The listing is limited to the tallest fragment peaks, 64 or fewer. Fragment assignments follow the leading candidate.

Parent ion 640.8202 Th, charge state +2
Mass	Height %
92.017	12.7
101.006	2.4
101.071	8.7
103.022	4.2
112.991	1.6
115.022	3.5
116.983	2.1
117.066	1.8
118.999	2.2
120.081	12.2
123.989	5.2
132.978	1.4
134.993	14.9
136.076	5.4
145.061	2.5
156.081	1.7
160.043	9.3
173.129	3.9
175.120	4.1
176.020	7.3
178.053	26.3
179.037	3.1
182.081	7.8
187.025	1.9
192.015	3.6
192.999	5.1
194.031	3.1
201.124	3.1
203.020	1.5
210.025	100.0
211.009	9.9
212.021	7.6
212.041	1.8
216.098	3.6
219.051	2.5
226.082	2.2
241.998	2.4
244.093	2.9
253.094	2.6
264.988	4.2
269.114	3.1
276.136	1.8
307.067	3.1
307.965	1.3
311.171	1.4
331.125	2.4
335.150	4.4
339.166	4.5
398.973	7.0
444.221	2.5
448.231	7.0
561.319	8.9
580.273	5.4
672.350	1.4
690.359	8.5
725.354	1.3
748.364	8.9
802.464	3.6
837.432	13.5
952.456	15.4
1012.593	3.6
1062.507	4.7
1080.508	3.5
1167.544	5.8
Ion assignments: 175.120 = y1 +R | 335.150 = y2 +C[Carbamidomethyl] | 448.231 = y3 +L | 561.319 = y4 +L | 690.359 = y5 +E | 837.432 = y6 +F | 952.456 = y7 +D | 1080.508 = y8 +Q | 1167.544 = y9 +S | 201.124 = b2 +LS | 672.350 = y5-H2O | 1062.507 = y8-H2O | 311.171 = b3-H2O | 173.129 = a2 | 331.125 = internal SQD | 101.071 = Imm-Q | 120.081 = Imm-F
Call: LSQDFELLC[Carbamidomethyl]R (prob. 99%)
PTMs: carbamidomethylation on C9
Elemental formula: C55H89N15O18S
Precursor error: +2.2 ppm
Share of listed intensity explained: 26%
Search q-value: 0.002
Protein: Melanotransferrin (MELTF, P08582)
Residues: 249-258
Taxon: Homo sapiens
Neutral mass: 1279.626 Da
Cleavage: one end was not made by the enzyme
Order not fixed by the main ion series: none

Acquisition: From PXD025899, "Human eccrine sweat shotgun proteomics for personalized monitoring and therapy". Organism(s): Homo sapiens. Digestion: trypsin. Instrument = Q Exactive Plus. These are deconvoluted peaks, so an ion of higher charge, the precursor included, can appear at its 1+ m/z.